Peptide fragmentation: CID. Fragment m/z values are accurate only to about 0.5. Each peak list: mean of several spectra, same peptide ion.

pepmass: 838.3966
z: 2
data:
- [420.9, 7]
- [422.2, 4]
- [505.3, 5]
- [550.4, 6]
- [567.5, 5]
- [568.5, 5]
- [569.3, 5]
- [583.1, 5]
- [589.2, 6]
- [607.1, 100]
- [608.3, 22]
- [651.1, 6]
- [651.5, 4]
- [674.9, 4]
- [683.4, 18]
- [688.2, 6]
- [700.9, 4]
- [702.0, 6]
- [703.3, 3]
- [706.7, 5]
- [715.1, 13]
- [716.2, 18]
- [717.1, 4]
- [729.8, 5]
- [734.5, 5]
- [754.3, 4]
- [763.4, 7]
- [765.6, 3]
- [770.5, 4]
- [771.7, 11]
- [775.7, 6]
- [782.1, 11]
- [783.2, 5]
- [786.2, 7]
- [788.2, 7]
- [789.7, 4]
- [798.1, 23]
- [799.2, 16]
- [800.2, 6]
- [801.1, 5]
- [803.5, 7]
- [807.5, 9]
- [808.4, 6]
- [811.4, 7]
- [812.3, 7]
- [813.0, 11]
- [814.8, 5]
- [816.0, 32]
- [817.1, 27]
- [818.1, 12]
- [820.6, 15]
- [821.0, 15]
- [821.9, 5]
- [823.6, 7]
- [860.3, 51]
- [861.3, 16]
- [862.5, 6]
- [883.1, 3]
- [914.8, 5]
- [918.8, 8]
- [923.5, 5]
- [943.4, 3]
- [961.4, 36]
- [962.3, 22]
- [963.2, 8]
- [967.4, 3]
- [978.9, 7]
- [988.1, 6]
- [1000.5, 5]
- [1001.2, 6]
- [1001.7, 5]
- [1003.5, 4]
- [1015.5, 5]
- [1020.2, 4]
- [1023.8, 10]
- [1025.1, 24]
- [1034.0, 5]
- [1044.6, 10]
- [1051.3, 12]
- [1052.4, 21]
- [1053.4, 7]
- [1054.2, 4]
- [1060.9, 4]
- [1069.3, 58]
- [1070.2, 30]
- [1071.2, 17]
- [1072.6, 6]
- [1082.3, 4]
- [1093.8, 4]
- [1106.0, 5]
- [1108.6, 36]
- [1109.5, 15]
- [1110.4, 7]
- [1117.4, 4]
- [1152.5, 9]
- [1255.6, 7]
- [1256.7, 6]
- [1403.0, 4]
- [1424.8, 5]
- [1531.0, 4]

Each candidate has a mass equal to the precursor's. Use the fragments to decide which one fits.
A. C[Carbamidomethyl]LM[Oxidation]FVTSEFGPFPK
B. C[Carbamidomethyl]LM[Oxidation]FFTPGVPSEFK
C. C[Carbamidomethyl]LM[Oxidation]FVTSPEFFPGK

B.

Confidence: 0.99
Fragment assignments: 607.1 [y5], 1069.3 [b9], 860.3 [y8], 961.4 [y9], 1108.6 [y10], 816.0 [b6], 1070.2 [b9 isotope], 798.1 [b6-H2O], 962.3 [y9 isotope], 861.3 [y8 isotope], 1109.5 [y10 isotope], 715.1 [b5], 1051.3 [b9-H2O], 420.9 [b3], 788.2 [a6], 688.2 [y6-H2O], 589.2 [y5-H2O], 943.4 [y9-H2O]